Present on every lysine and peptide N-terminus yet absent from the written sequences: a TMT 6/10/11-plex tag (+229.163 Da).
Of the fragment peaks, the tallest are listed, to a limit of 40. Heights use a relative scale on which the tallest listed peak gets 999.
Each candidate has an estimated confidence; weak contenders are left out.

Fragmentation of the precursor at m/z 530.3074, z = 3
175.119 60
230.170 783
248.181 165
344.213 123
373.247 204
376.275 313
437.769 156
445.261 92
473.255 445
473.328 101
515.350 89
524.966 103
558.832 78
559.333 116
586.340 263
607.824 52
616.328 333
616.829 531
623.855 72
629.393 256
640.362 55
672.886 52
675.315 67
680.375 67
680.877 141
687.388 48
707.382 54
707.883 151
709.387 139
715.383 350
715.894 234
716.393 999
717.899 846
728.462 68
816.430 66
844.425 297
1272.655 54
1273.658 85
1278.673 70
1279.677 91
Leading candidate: NEIEEVNRK, 99%
Modified residues: only the fixed ones
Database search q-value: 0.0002
Taxon: Drosophila melanogaster
Measured neutral mass: 1587.900 Da
Residues the ladder does not order: V6-R8
Annotation:
376.275	y1
373.247	y4++
437.769	y5++
558.832	y7++
344.213	b1
473.255	b2
586.340	b3
715.383	b4
844.425	b5
515.350	y2-NH3
629.393	y3-NH3
728.462	y4-NH3
445.261	a2
687.388	a4
816.430	a5
230.170	tag ion

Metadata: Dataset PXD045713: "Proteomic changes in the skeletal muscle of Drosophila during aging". Sample origin: Drosophila melanogaster. Sample details: run type: fraction series; strain: w1118; material: thorax (skeletal muscle), male; mixed conditions: age 1 week and 8 weeks; fraction: 1. The proteins had been digested by trypsin. Instrument: Orbitrap Fusion (fragmentation by HCD).